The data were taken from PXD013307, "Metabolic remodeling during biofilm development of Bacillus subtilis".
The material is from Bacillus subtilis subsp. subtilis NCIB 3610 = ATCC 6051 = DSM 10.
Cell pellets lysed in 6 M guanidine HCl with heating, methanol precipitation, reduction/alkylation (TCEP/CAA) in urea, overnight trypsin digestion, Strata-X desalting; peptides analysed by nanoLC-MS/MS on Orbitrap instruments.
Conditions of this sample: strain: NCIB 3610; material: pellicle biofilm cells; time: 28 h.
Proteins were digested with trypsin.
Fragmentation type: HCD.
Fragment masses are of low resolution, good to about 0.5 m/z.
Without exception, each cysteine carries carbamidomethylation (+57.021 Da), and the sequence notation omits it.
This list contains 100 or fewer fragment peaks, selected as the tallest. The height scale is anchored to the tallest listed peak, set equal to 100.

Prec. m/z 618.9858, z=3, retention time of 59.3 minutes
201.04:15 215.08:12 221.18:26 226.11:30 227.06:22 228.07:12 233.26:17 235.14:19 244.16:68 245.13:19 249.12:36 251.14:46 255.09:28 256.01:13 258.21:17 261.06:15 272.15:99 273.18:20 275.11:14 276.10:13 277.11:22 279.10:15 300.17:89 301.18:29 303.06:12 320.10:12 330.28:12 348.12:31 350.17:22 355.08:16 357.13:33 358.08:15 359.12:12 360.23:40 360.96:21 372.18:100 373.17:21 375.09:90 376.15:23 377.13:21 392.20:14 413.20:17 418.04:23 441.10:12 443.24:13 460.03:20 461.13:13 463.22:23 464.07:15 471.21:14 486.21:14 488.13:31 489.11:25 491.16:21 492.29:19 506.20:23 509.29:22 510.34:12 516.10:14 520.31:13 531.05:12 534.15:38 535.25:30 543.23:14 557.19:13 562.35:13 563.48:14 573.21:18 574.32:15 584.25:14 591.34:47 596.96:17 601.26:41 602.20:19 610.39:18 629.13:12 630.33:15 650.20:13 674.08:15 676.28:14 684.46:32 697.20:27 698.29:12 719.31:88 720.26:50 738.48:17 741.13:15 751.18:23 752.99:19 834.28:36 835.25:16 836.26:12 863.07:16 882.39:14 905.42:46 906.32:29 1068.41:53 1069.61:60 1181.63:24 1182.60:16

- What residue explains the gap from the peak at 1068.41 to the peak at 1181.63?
  Subtraction gives 113.22, which matches the residue mass of leucine or isoleucine (L/I) (113.08).

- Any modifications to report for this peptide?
  No modifications to list.

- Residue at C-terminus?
  Residue: lysine (K).

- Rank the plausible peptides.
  {"MGWLWLYADPLHPQK": "near certain"}

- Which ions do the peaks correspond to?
  372.18 y3, 375.09 b3, 719.31 y6, 1068.41 y9, 720.26 y6 M+1, 591.34 y10++, 905.42 y8, 360.23 y6++, 834.28 y7 or y13++, 357.13 y9+++ or b3-H2O, 684.46 y11++, 488.13 b4, 906.32 y8 M+1, 1181.63 y10, 376.15 b3 M+1, 509.29 y4, 491.16 y4-H2O, 373.17 y3 M+1, 1182.60 y10 M+1, 355.08 y3-NH3, 275.11 y2

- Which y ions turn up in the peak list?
  y2, y3, y4, y6, y8, y9, y10 and y11.

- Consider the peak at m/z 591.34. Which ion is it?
  m/z 591.34 = y10++; the last 10 residues (LYADPLHPQK), charge 2+.

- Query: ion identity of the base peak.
  The peak at m/z 372.18 is y3: the last 3 residues (PQK), charge 1+.

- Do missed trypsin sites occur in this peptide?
  Count: 0.